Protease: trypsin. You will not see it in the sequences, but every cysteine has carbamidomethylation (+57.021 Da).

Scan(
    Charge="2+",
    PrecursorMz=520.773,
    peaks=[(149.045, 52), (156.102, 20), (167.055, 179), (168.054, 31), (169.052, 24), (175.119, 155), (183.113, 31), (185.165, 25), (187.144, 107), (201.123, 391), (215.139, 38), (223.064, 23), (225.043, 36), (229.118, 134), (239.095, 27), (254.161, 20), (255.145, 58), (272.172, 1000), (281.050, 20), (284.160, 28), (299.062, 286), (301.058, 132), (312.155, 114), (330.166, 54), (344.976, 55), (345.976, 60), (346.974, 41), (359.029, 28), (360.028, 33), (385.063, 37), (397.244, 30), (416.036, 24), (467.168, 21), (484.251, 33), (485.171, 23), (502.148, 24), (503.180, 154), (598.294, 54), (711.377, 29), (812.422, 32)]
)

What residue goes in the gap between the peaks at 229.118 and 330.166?
Taking the difference yields 101.048, in agreement with threonine (T), residue mass 101.048.

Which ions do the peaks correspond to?
- y1+ +R, 175.119
- y2+ +P, 272.172
- y4+ +PD, 484.251
- y5+ +N, 598.294
- y6+ +L, 711.377
- y7+ +T, 812.422
- b2+ +DL, 229.118
- b3+ +T, 330.166
- y2-H2O+, 254.161
- y2-NH3+, 255.145
- b3-H2O+, 312.155
- a2+, 201.123
- internal-LT-CO, 187.144
- internal-LT, 215.139

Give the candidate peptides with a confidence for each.
DLTLNPDPR
Confidence: 99%

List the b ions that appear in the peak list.
b2 and b3.

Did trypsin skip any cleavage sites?
Zero missed sites.